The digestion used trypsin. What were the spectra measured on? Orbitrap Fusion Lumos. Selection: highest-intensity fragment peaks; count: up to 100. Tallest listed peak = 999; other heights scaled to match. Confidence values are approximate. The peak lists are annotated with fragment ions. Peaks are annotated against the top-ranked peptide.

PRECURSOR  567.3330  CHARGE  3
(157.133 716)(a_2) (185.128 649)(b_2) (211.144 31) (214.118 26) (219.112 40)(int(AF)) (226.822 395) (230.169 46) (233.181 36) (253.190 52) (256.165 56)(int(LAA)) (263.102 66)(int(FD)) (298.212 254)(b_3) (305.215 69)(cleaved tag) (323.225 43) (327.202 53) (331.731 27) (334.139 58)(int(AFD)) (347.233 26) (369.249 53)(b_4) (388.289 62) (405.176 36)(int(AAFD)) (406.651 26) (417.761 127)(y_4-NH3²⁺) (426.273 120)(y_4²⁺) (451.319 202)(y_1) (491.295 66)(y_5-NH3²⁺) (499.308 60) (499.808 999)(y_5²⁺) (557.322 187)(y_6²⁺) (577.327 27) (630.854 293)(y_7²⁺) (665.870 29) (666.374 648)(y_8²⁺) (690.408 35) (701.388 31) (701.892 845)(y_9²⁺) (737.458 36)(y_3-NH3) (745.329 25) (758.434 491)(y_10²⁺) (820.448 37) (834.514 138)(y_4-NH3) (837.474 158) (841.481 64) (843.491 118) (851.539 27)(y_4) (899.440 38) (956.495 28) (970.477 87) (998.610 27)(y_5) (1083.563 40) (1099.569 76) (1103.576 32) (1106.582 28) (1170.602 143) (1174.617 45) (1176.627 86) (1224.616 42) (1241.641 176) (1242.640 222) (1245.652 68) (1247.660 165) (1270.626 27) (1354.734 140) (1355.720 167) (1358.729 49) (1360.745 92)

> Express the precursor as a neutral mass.
1698.977 Da = 3 × (m/z − 1.00728).

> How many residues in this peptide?
12 amino acid residues.

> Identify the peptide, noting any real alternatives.
ALLAAFDFPFRK[+304.2071] (confidence 99%)

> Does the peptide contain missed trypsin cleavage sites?
The enzyme failed to cut after R11, giving a count of 1.

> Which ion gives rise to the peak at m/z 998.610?
m/z 998.610 corresponds to y_5, i.e. the last 5 residues (FPFRK), charge 1+.